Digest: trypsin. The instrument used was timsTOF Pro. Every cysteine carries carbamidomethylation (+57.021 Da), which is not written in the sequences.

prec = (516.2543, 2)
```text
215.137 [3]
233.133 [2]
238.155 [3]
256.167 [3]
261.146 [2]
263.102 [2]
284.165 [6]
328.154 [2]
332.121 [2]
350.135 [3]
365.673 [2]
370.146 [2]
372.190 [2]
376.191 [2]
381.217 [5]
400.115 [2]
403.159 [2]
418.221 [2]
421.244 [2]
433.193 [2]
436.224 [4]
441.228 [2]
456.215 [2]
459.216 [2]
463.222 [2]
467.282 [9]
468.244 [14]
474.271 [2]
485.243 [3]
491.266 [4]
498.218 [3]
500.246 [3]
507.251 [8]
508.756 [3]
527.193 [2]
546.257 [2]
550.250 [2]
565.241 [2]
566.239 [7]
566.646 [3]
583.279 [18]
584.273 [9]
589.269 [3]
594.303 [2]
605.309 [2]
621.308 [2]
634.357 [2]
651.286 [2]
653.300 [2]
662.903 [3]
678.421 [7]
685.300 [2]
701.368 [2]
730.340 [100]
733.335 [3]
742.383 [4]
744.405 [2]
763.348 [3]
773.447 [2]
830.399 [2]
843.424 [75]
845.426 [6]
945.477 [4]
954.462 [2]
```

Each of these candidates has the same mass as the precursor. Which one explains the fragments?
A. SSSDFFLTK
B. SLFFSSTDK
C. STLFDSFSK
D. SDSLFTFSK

C; STLFDSFSK. Matching b and y ions: 0 for A, 0 for B, 6 for C and 3 for D.

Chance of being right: 99%
Marked peaks:
internal TL	215.137
internal FD	263.102
b3-H2O	284.165
internal FDS-H2O	332.121
internal FDS	350.135
y6++	365.673
y3	381.217
internal LFDS	463.222
y4	468.244
precursor-H2O++	507.251
b5-H2O	546.257
y5-NH3	566.239
y5	583.279
y6	730.340
y7	843.424